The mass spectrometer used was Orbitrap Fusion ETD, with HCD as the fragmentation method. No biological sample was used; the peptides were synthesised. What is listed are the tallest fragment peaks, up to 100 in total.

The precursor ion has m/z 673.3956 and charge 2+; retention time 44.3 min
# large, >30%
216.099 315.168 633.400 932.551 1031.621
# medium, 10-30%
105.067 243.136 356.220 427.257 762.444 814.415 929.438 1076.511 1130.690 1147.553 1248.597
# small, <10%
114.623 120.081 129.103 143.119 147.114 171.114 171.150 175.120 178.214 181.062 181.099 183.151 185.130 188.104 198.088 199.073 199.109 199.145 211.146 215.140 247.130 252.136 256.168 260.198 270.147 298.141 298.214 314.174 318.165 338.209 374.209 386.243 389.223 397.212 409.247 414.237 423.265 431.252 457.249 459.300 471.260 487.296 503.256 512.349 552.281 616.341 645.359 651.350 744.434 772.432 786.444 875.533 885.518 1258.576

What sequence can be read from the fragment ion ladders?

The precursor sits at m/z 673.3956 with charge 2+, so the neutral mass is 1344.777 Da.

Stepping through the y ions from the C-terminus, beginning from water plus a proton (19.018):
y1 147.114: +128.096 = K
y2 260.198: +113.084 = L/I
y3 423.265: +163.067 = Y
y5 633.400: +210.135 = a gap that could be L/I + P
y6 762.444: +129.044 = E
y7 875.533: +113.089 = L/I
y8 932.551: +57.018 = G
y9 1031.621: +99.070 = V
y10 1130.690: +99.069 = V
From the last y ion up to MH+: 215.09 = a gap that could be N + T, or Q + S

b series, read from the N-terminus, beginning at a proton (1.007):
b2 216.099: +215.092 = a gap that could be N + T, or Q + S
b3 315.168: +99.069 = V
b4 414.237: +99.069 = V
b5 471.260: +57.023 = G

Result: (215.092 Da)VVGLE(210.135 Da)YLK, incomplete where a mass is shown. L is written for L/I.

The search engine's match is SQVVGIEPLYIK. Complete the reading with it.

215.092: SQ, 215.091 by calculation
210.135: PL, 210.137 by calculation
The whole peptide comes to 1344.765 Da, against 1344.777 measured.

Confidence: 99%
Annotation: 129.103 = y1-H2O, 143.119 = int. GI-CO, 147.114 = y1, 171.114 = int. GI, 171.150 = int. VV-CO, 183.151 = int. PL-CO, 188.104 = a2, 198.088 = b2-H2O, 199.073 = b2-NH3, 199.145 = int. VV, 211.146 = int. PL, 215.140 = int. IE-CO, 216.099 = b2, 243.136 = int. IE, 256.168 = int. VVG, 260.198 = y2, 298.141 = b3-NH3, 315.168 = b3, 374.209 = int. PLY, 386.243 = a4, 397.212 = b4-NH3, 414.237 = b4, 423.265 = y3, 471.260 = b5, 487.296 = int. PLYI, 503.256 = int. EPLY, 633.400 = y5, 744.434 = y6-H2O, 762.444 = y6, 875.533 = y7, 932.551 = y8, 1031.621 = y9, 1130.690 = y10